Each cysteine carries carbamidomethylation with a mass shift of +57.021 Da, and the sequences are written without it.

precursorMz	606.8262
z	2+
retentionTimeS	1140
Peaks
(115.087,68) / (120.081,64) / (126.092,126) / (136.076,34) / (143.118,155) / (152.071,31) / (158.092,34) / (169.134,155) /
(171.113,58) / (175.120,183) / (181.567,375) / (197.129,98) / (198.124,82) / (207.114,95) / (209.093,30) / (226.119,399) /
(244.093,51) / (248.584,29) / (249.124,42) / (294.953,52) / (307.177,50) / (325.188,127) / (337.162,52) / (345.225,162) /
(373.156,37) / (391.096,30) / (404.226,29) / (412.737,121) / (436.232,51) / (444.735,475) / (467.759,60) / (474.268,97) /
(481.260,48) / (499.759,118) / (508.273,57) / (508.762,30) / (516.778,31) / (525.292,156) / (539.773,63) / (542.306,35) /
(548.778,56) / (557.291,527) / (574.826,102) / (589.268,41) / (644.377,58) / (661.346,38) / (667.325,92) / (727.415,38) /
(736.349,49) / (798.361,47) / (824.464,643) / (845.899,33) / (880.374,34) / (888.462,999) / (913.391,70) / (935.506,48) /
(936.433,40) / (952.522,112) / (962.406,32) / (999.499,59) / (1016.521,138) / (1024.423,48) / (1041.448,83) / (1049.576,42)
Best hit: VPQPM[Oxidation]K[Acetyl]EK[Acetyl]R (90%)
Modifications: oxidation on M5, acetylation on K6 and acetylation on K8
Molecular formula: C52H89N15O16S
Theoretical neutral mass: 1211.6332 Da
Mass error: +3.8 ppm
Intensity explained: 73%
Bond coverage: 7 of 8
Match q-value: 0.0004
Species: Saccharomyces cerevisiae
Neutral mass: 1211.638 Da
Order taken from the database: P4-M5
Fragment annotation:
126.09 immonium K(ac)-NH3
143.12 immonium K(ac)
158.09 y1-NH3
169.13 a2
175.12 y1
197.13 b2
198.12 internal PQ-CO
226.12 internal PQ
307.18 b3-H2O
325.19 b3
345.23 y2
373.16 internal QPM[Oxidation]
404.23 b4-H2O
412.74 y6-CH4SO^2
444.74 y6^2
474.27 y3
499.76 y7-H2O^2
508.76 y7^2
525.29 y8-CH4SO^2
548.78 y8-NH3^2
557.29 y8^2
574.83 p-CH4SO^2
644.38 y4
727.42 y5-CH4SO
824.46 y6-CH4SO
888.46 y6
952.52 y7-CH4SO
999.50 y7-NH3
1016.52 y7
1049.58 y8-CH4SO

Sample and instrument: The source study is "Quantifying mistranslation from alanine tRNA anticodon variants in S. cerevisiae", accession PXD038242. The sample comes from Saccharomyces cerevisiae. Cleaved with trypsin. Measured on Orbitrap Eclipse (HCD).